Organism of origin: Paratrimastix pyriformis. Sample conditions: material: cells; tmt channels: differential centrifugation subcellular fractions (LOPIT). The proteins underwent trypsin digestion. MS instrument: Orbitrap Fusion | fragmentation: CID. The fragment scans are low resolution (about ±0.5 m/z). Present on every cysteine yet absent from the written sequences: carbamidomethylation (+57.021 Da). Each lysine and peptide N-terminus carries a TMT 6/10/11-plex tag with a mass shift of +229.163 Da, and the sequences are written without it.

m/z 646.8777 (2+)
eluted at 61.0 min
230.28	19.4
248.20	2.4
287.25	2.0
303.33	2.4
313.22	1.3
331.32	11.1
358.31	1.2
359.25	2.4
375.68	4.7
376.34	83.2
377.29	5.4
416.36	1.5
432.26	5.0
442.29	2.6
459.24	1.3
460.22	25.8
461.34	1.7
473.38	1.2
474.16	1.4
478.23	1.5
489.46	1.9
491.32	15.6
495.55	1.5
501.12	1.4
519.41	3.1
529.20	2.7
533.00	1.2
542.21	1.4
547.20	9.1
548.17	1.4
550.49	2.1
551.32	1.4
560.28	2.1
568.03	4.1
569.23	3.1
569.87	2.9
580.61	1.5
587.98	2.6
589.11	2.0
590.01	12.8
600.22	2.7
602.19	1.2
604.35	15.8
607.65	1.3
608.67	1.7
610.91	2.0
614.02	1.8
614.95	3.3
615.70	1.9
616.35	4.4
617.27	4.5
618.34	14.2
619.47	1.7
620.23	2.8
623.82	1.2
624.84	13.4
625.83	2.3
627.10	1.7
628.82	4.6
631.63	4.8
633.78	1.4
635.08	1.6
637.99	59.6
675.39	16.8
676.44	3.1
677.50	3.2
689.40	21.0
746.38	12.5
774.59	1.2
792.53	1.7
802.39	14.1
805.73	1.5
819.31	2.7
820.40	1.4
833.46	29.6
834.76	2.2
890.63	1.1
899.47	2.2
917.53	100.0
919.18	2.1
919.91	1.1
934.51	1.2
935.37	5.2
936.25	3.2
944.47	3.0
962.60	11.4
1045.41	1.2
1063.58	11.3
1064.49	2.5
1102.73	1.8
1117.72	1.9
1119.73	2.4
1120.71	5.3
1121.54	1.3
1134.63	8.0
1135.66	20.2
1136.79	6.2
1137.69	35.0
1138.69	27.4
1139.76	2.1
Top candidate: TESAALDK
Certainty: confident
Modifications: only the fixed ones
Chemical formula: C50[13C]8H99N11[15N]2O19
Mass error: +1.5 ppm
Share of listed intensity explained: 62%
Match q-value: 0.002
From protein: Actin 2 (PAPYR_5869, A0ABQ8UGT6)
Protein positions: 318-325
Taxon: Paratrimastix pyriformis
Neutral mass: 1291.741 Da
Cleavage: one end was not made by the enzyme
Assignments:
303.33	a1
331.32	b1
359.25	y1-NH3
376.34	y1
377.29	y1 iso1
432.26	a2
442.29	b2-H2O
460.22	b2
461.34	b2 iso1
491.32	y2
519.41	a3
529.20	b3-H2O
547.20	b3
548.17	b3 iso1
600.22	b4-H2O
604.35	y3
618.34	b4
619.47	b4 iso1
637.99	prec-H2O++
675.39	y4
676.44	y4 iso1
689.40	b5
746.38	y5
802.39	b6
833.46	y6
899.47	b7-H2O
917.53	b7
944.47	y7-H2O
962.60	y7